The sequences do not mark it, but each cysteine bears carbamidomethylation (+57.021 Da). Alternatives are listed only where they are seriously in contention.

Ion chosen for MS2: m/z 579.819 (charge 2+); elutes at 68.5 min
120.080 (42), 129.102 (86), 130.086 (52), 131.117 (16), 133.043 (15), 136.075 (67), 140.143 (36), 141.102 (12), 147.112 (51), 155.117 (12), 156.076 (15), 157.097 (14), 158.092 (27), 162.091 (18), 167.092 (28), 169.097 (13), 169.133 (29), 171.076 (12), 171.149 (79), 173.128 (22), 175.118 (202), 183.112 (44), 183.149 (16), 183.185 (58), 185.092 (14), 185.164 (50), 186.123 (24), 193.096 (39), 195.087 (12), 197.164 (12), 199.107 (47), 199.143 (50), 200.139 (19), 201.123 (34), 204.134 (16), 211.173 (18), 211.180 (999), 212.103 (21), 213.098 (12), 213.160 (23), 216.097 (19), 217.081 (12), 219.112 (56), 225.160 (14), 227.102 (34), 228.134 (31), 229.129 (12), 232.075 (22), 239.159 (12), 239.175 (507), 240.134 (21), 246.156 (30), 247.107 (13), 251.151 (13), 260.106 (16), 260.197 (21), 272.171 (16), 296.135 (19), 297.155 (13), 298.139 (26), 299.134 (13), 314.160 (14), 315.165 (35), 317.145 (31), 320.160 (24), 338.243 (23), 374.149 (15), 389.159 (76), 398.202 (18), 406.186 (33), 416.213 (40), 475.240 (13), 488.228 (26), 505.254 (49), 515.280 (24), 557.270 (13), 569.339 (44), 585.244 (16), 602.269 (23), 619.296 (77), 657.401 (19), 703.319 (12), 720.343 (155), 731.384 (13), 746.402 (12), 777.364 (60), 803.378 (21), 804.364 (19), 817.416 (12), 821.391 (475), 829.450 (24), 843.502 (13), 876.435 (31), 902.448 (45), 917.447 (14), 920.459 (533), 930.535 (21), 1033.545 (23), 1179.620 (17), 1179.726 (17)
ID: [Delta:H(2)C(2)]-VLVTTNVCAR (prob. 0.85)
Calculated monoisotopic mass: 1157.6227 Da | Explained intensity: 70% | Bonds covered: 9 of 9 | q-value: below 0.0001 | Precursor neutral mass: 1157.623 Da | Order not fixed by the main ion series: none
Fragment matches: 133.043: immonium C(cam), 158.092: y1-NH3, 173.128: internal-VT-CO, 175.118: y1, 183.112: internal-VT-H2O, 185.164: internal-LV-CO, 201.123: internal-VT, 211.180: a2, 213.160: internal-LV, 216.097: internal-TN, 229.129: y2-NH3, 232.075: internal-CA, 239.175: b2, 246.156: y2, 260.106: internal-VC, 297.155: internal-TNV-H2O, 299.134: internal-TTN-H2O, 315.165: internal-TNV, 317.145: internal-TTN, 338.243: b3, 374.149: internal-NVC, 389.159: y3-NH3, 406.186: y3, 416.213: internal-VTTN, 488.228: y4-NH3, 505.254: y4, 602.269: y5-NH3, 619.296: y5, 703.319: y6-NH3, 720.343: y6, 803.378: y7-H2O, 804.364: y7-NH3, 821.391: y7, 902.448: y8-H2O, 920.459: y8, 1033.545: y9

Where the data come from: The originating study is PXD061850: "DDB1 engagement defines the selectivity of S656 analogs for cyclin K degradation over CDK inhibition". The sample is from Homo sapiens. Sample details: strain: OCI-AML5; material: cells. Proteolysis: trypsin. These are HCD spectra acquired on Q Exactive HF.